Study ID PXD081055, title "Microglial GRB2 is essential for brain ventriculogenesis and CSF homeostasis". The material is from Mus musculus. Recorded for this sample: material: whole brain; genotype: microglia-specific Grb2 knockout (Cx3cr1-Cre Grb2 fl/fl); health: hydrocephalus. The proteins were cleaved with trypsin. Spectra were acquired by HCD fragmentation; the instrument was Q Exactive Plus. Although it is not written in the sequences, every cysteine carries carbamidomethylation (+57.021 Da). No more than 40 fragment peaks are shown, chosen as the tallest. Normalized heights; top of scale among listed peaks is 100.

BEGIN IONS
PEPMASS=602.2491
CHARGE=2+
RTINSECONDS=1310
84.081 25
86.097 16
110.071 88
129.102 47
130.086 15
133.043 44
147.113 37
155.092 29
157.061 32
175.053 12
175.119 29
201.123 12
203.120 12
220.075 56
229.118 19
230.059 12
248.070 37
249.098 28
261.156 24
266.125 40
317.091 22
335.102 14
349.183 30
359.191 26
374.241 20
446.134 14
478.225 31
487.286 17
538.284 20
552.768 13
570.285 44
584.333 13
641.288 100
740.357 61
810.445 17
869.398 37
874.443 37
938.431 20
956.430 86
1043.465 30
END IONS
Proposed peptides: {"CSSEVYESSR": "confident, 99%"}
Modified residues: only the fixed ones; Chemical formula: C47H74N14O21S; Calculated mass: 1202.4874 Da; Share of listed intensity explained: 50%; Taxon: Mus musculus; Order not shown by the fragments: none
Matched peaks: 133.043 (a1) | 175.119 (y1) | 201.123 (internal EV-CO) | 220.075 (a2) | 229.118 (internal EV) | 230.059 (b2-H2O) | 248.070 (b2) | 317.091 (b3-H2O) | 335.102 (b3) | 349.183 (y3) | 446.134 (b4-H2O) | 478.225 (y4) | 641.288 (y5) | 740.357 (y6) | 869.398 (y7) | 956.430 (y8) | 1043.465 (y9)